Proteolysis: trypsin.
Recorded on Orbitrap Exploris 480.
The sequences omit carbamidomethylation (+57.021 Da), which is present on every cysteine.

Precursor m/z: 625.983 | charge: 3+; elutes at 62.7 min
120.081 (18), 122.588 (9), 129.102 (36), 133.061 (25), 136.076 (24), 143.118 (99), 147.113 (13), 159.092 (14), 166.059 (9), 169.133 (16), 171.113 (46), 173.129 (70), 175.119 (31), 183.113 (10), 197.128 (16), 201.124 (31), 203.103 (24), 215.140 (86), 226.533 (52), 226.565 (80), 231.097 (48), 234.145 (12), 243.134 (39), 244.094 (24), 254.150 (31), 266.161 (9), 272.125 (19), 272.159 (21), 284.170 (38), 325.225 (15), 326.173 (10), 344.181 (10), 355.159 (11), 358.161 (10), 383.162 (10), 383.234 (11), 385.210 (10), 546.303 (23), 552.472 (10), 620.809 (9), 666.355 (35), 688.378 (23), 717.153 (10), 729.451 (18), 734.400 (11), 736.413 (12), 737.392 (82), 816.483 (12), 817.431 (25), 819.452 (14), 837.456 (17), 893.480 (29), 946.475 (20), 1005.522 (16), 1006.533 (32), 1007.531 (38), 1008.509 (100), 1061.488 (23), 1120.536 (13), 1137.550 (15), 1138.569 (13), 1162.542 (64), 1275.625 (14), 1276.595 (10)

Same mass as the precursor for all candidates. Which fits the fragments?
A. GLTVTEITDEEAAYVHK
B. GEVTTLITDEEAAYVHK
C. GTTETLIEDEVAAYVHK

A
Ion matches (b and y): 12 for A, 10 for B and 5 for C.

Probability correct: 0.99
Assigned peaks:
y1	147.113
y2	284.170
y3	383.234
y4	546.303
y6	688.378
y7	817.431
y8	946.475
y9	1061.488
y10	1162.542
y11	1275.625
b2	171.113
b3	272.159
y1-H2O	129.102
y2-H2O	266.161
b3-H2O	254.150
a2	143.118
internal EAA	272.125
internal TEI-H2O	326.173
internal TEI	344.181
imm Y	136.076